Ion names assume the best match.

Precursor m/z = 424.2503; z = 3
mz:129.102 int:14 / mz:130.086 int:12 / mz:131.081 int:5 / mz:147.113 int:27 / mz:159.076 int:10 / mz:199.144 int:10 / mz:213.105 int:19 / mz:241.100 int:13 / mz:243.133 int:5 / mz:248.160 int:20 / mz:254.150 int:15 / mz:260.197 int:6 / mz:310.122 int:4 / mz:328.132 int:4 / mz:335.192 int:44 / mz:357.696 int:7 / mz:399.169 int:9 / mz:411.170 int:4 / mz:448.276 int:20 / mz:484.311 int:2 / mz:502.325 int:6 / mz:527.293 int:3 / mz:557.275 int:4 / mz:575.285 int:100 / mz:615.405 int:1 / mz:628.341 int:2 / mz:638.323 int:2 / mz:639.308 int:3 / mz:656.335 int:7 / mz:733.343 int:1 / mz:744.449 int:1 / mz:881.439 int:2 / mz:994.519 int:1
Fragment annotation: 147.113: y1 +K | 260.197: y2 +I | 502.325: y4 +EI | 615.405: y5 +I | 744.449: y6 +E | 527.293: b4 | 656.335: b5 +E | 129.102: y1-H2O | 130.086: y1-NH3 | 484.311: y4-H2O | 638.323: b5-H2O | 639.308: b5-NH3 | 881.439: b7-NH3 | 994.519: b8-NH3 | 628.341: a5
Putative peptide: QRLEEIEIIK (confidence 99%)
Modified residues: none
Chemical formula: C56H99N15O18
Monoisotopic mass: 1269.7293 Da
Precursor error: -0.1 ppm
Matched intensity: 23%
Protein match: NFX1-type zinc finger-containing protein 1 (ZNFX1, Q9P2E3)
Organism: Homo sapiens
Precursor neutral mass: 1269.729 Da
Order not fixed by the main ion series: Q1-E4, E7-I8

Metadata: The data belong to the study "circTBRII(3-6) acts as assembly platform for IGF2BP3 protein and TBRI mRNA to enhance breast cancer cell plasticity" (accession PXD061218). The biological source of the sample is Homo sapiens. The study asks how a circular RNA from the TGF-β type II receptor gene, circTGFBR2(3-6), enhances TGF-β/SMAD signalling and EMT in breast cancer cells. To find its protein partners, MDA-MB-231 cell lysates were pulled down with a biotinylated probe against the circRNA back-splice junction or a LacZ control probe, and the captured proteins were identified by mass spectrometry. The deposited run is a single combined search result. Recorded for this sample: strain: MDA-MB-231; material: cell lysate; extract: RNA pull-down with biotinylated antisense probe, on-bead tryptic digest. Proteolytic enzyme: trypsin. Which instrument and fragmentation? Orbitrap Exploris 480 and HCD.